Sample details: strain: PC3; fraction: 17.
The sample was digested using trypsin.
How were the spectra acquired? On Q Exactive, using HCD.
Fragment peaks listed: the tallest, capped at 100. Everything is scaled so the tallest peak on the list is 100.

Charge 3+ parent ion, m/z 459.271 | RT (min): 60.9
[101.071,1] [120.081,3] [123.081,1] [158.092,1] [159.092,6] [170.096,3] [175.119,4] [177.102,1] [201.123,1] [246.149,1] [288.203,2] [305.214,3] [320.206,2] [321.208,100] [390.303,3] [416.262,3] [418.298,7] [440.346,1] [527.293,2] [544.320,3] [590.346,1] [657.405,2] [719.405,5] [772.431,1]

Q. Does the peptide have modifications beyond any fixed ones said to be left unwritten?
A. Yes, it is modified: a TMTpro tag on the N-terminus.

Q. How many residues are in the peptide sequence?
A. Peptide length = 8 residues.

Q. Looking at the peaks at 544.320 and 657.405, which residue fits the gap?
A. The difference is 113.085, which corresponds to leucine or isoleucine (L/I), residue mass 113.084.

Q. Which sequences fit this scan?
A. (tmtpro)-LWDLQQLR (99%)

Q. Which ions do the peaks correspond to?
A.
101.07,imm. Q
158.09,y1-NH3
159.09,imm. W
175.12,y1
288.20,y2
305.21,intact tag
390.30,a1
416.26,y3
418.30,b1
527.29,y4-NH3
544.32,y4
657.41,y5
719.41,b3
772.43,y6

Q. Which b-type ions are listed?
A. b1 and b3.

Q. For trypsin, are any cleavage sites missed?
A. Zero.

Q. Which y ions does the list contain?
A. y1, y2, y3, y4, y5 and y6.